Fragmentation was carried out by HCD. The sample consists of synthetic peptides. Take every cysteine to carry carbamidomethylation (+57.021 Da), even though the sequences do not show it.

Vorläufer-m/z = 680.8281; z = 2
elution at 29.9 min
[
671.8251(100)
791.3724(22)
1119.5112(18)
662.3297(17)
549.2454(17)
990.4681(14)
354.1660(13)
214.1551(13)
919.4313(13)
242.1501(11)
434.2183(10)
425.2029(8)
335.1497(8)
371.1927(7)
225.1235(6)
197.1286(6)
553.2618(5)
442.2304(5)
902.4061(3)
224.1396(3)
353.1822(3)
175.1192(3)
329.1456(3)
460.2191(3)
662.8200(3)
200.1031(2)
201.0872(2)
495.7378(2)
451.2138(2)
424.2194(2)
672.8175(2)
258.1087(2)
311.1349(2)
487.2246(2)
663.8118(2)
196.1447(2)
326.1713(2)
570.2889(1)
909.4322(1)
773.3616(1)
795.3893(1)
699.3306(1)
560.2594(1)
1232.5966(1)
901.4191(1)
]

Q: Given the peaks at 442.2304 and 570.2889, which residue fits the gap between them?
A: Subtraction gives 128.0585, which matches the residue mass of glutamine (Q) (128.0586).

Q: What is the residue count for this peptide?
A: It contains 11 residues.

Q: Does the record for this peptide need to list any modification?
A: No modification to report.

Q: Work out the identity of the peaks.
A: 175.12 (y1), 335.15 (y2), 434.22 (y3), 549.25 (y4), 662.33 (y5), 791.37 (y6), 919.43 (y7), 460.22 (y7^2), 990.47 (y8), 495.74 (y8^2), 1119.51 (y9), 560.26 (y9^2), 1232.60 (y10), 242.15 (b2), 371.19 (b3), 442.23 (b4), 570.29 (b5), 699.33 (b6), 773.36 (y6-H2O), 901.42 (y7-H2O), 902.41 (y7-NH3), 451.21 (y7-H2O^2), 487.22 (y8-NH3^2), 224.14 (b2-H2O), 225.12 (b2-NH3), 353.18 (b3-H2O), 354.17 (b3-NH3), 424.22 (b4-H2O), 425.20 (b4-NH3), 553.26 (b5-NH3), 795.39 (b7-NH3), 909.43 (b8-H2O), 214.16 (a2), 671.83 (precursor-H2O^2), 200.10 (int. AQ), 201.09 (int. EA), 258.11 (int. QE), 311.13 (int. EAQ-H2O), 329.15 (int. EAQ)

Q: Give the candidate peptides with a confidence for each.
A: QLEAQELDVCR (confidence 99%)